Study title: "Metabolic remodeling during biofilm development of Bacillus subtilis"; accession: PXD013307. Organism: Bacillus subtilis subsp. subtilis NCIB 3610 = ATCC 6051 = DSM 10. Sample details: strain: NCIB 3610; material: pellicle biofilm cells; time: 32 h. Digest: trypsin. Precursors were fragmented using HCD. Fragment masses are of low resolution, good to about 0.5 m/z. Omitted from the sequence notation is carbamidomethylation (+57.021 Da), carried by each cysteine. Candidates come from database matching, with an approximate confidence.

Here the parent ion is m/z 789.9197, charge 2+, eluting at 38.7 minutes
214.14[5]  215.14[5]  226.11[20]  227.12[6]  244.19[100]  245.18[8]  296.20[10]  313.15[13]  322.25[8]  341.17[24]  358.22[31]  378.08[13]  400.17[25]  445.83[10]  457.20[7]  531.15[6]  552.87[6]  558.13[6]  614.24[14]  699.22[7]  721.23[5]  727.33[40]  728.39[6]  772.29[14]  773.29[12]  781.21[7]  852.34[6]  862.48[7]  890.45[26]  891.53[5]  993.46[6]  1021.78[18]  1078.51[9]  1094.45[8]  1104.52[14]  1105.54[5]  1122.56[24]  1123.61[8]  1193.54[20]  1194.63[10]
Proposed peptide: GRADTLIYMTVNPK
Confidence: very high, 99%
Mods: none
Monoisotopic mass: 1577.8236 Da
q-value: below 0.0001
Stretches of unproven order: G1-R2, A3-D4, M9-T10, P13-K14
Assignments: 244.19: y2, 727.33: b7, 358.22: y3, 890.45: b8, 400.17: b4, 1122.56: b10, 341.17: y3-NH3, 226.11: y2-H2O, 1104.52: b10-H2O, 614.24: b6, 445.83: b8²⁺, 1078.51: y9, 1123.61: b10 isotope, 862.48: a8, 457.20: y4, 728.39: b7 isotope, 993.46: a9, 852.34: y7, 891.53: b8 isotope, 214.14: b2